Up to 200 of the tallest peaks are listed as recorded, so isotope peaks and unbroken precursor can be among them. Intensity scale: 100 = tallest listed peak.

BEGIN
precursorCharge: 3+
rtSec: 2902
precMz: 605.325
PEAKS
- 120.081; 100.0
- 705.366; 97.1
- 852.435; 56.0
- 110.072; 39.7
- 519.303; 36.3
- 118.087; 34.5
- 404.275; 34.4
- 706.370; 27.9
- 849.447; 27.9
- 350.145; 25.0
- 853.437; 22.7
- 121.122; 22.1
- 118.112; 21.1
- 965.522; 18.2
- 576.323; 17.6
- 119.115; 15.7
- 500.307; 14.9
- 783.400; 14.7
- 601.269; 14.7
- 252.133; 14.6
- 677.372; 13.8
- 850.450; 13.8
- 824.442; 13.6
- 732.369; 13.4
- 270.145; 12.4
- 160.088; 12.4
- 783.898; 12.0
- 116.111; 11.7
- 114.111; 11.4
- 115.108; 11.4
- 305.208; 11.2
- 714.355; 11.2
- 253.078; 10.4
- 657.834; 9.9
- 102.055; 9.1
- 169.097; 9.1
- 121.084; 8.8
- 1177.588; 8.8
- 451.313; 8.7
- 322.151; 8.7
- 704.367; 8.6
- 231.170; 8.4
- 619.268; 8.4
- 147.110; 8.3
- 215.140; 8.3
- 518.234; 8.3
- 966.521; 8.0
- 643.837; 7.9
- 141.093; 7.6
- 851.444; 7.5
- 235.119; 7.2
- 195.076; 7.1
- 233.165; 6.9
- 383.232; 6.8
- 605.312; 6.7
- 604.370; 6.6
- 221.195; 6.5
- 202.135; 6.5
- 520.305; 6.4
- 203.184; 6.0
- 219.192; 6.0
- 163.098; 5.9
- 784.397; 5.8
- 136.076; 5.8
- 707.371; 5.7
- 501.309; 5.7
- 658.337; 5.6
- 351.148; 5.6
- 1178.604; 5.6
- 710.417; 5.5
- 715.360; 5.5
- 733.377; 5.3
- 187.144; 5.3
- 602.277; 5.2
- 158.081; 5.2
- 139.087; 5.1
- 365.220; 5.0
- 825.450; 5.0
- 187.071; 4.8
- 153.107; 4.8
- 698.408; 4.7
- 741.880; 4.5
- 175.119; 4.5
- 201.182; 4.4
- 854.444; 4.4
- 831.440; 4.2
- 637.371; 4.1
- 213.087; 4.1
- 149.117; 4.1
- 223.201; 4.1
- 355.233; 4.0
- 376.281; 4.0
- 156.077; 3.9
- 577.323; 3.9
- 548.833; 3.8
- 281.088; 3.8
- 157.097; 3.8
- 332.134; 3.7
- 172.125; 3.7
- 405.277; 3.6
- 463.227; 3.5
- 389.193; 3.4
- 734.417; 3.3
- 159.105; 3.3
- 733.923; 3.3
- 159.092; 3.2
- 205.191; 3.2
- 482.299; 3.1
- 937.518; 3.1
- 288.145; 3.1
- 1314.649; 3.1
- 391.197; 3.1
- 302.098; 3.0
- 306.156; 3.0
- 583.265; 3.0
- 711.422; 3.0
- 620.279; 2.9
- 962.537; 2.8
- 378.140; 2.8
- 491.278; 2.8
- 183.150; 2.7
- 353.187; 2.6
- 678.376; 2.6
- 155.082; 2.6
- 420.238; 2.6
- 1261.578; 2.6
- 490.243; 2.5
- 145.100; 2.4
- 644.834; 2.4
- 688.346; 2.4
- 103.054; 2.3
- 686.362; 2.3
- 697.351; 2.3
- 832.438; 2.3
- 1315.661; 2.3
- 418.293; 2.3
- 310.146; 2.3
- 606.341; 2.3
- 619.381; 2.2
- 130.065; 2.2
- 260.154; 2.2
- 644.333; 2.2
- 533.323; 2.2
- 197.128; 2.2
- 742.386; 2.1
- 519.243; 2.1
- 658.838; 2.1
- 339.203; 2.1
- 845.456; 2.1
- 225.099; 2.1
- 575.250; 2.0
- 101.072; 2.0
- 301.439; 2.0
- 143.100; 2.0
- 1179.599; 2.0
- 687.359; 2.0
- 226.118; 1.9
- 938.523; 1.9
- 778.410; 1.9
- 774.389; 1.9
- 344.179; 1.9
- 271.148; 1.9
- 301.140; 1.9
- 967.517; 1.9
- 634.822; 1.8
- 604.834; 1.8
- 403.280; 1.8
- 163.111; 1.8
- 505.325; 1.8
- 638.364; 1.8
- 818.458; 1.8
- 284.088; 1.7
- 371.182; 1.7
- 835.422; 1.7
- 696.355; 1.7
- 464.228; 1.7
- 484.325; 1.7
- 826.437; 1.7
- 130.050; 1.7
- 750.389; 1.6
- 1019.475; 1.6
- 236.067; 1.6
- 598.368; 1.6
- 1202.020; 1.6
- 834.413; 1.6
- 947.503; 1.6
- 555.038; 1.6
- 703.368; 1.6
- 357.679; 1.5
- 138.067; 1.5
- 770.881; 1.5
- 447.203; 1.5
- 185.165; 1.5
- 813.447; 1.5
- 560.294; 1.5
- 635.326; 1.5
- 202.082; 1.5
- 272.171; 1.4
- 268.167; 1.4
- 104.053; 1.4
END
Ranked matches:
#1 (itraq8)-VDGEFLPDHPATLV (99%)
Modifications: an iTRAQ 8-plex tag on the N-terminus
Calculated monoisotopic mass: 1812.9565 Da
Explained intensity: 57%
Bonds covered: 10 of 13
Precursor neutral mass: 1812.953 Da
Termini: one end was not made by the enzyme
Order not shown by the fragments: P7-D8, P10-A11, L13-V14
Fragment assignments:
102.055 imm E
110.072 imm H
114.111 tag reporter
115.108 tag reporter
116.111 tag reporter
118.112 tag reporter
119.115 tag reporter
121.122 tag reporter
169.097 PA internal
187.071 GE internal
187.144 TL-CO internal
197.128 TL-H2O internal
213.087 PD internal
215.140 TL internal
231.170 y2
235.119 HP internal
252.133 PAT-H2O internal
270.145 PAT internal
271.148 PAT internal M+1
284.088 DGE-H2O internal
302.098 DGE internal
306.156 HPA internal
350.145 PDH internal
351.148 PDH internal M+1
376.281 a1
404.275 b1
405.277 b1 M+1
463.227 LPDH internal
464.228 LPDH internal M+1
482.299 y5-H2O
500.307 y5
501.309 y5 M+1
518.234 PDHPA internal
519.303 b2
520.305 b2 M+1
576.323 b3
577.323 b3 M+1
637.371 y6
657.834 b9^2
658.337 b9^2 M+1
658.838 b9^2 M+2
677.372 a4
678.376 a4 M+1
697.351 b10-H2O^2
705.366 b4
706.370 b4 M+1
707.371 b4 M+2
741.880 b11^2
742.386 b11^2 M+1
783.400 b12-H2O^2
783.898 b12-H2O^2 M+1
784.397 b12-H2O^2 M+2
824.442 a5
825.450 a5 M+1
831.440 y8-H2O
832.438 y8-H2O M+1
834.413 b5-H2O
849.447 y8
850.450 y8 M+1
852.435 b5
853.437 b5 M+1
854.444 b5 M+2
947.503 b6-H2O
962.537 y9
965.522 b6
966.521 b6 M+1
967.517 b6 M+2
1177.588 b8
1314.649 b9
1315.661 b9 M+1

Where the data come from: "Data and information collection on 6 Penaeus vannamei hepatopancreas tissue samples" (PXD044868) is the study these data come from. Organism of origin: Penaeus vannamei. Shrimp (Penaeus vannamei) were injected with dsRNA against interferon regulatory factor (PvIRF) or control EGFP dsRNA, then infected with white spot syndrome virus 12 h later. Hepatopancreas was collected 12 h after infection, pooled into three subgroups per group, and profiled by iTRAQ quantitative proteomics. Cleavage enzyme: trypsin. Instrument: Q Exactive HF.